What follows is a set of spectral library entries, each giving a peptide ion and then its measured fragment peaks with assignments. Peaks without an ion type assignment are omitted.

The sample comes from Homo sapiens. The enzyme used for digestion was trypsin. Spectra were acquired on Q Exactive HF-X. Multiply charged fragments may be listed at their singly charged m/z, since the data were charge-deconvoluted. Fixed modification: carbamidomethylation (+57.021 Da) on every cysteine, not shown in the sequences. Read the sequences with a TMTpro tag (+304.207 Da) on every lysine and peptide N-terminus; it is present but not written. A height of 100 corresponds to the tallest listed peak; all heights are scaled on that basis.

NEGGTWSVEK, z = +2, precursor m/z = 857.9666
159.092  6 = imm W
305.214  30 = whole tag
391.262  6 = a1
419.258  34 = b1
451.320  66 = y1
520.306  12 = a2
548.301  31 = b2
562.353  5 = y2-H2O
580.363  47 = y2
605.323  17 = b3
662.344  17 = b4
679.432  23 = y3
735.396  12 = a5
745.381  7 = b5-H2O
748.453  3 = y4-H2O
763.391  35 = b5
766.464  41 = y4
921.476  17 = a6
931.460  8 = b6-H2O
949.471  25 = b6
952.543  18 = y5
1008.505  13 = a7
1018.491  18 = b7-H2O
1036.502  31 = b7
1053.591  7 = y6
1107.576  5 = a8
1110.612  6 = y7
1117.560  16 = b8-H2O
1135.572  16 = b8
1167.633  16 = y8
1236.619  3 = a9
1246.598  3 = b9-H2O
1264.613  23 = b9
1278.667  3 = y9-H2O
1296.676  7 = y9
1714.927  100 = parent
Confidence in the match: 99%

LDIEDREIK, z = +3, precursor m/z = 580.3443
305.214  84 = whole tag
418.298  29 = b1
451.320  100 = y1
533.327  96 = b2
564.405  27 = y2
646.412  27 = b3
693.449  15 = y3
775.453  32 = b4
849.549  55 = y4
890.481  25 = b5
964.576  44 = y5
1046.580  14 = b6
1175.629  13 = b7
1206.703  58 = y7
1739.022  57 = parent
Confidence in the match: 99%

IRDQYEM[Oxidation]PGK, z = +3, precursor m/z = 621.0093
136.076  25 = imm Y
305.214  14 = whole tag
418.299  12 = b1
451.320  20 = y1
508.342  25 = y2
605.395  76 = y3
672.401  12 = b3-NH3
688.432  12 = y4-CH4SO
689.427  41 = b3
789.491  11 = a4
800.460  26 = b4-NH3
817.487  7 = b4
952.555  60 = a5
963.522  9 = b5-NH3
980.548  17 = b5
1081.598  86 = a6
1092.570  13 = b6-NH3
1109.593  100 = b6
1192.630  43 = b7-CH4SO
1346.705  13 = b9-CH4SO
1861.011  9 = parent
Confidence in the match: 99%

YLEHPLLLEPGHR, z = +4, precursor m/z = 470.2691
110.072  57 = imm H
112.087  2 = imm R-NH3
136.076  2 = imm Y
155.082  1 = PG internal
156.593  2 = y2++
158.093  3 = y1-NH3
167.093  2 = GH-CO internal
175.119  27 = y1
183.149  16 = PL-CO internal
195.088  6 = GH internal
199.181  2 = LL-CO internal
211.144  13 = PL internal
227.176  1 = LL internal
233.630  17 = y4++
235.119  4 = HP internal
267.109  2 = EH internal
292.141  3 = PGH internal
295.152  3 = y2-NH3
305.214  4 = whole tag
312.178  7 = y2
324.228  8 = PLL internal
352.173  4 = y3-NH3
369.200  26 = y3
440.284  2 = a1
448.242  2 = y4-H2O
449.226  7 = y4-NH3
466.253  58 = y4
468.279  9 = b1
577.285  10 = y5-H2O
581.363  9 = b2
595.295  4 = y5
682.411  4 = a3
708.380  2 = y6
710.406  48 = b3
819.468  14 = a4
829.454  3 = b4-H2O
847.464  100 = b4
944.517  23 = b5
1029.607  39 = a6
1057.601  49 = b6
1142.691  7 = a7
1170.686  17 = b7
Confidence in the match: 99%